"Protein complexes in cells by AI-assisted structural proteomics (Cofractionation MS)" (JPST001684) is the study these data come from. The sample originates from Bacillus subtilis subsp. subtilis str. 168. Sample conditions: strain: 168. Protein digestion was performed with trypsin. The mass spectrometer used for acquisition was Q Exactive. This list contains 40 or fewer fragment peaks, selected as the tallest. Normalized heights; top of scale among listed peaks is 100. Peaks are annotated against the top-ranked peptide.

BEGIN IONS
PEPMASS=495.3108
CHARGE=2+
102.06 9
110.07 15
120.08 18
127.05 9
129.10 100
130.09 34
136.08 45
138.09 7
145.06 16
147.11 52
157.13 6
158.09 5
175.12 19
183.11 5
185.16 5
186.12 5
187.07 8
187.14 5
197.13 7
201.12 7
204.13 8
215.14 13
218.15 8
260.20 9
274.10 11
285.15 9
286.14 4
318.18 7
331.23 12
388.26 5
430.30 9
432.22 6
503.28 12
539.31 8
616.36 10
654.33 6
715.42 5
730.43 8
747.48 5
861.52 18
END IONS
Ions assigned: y1 +K 147.11 | y2 +L 260.20 | y3 +A 331.23 | y4 +V 430.30 | y7 +GLF 747.48 | y8 +N 861.52 | b7 730.43 | y1-H2O 129.10 | y1-NH3 130.09 | int NGL 285.15 | int GLF 318.18 | int NGLF 432.22 | immonium F 120.08
Leading candidate: KNGLFVALK, probability 0.99
Mods: none
Theoretical neutral mass: 988.6070 Da
Backbone bonds with an ion: 6 of 8
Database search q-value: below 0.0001
Protein: Ribosomal RNA small subunit methyltransferase G (rsmG, P25813)
Neutral mass: 988.607 Da
Order not shown by the fragments: G3-F5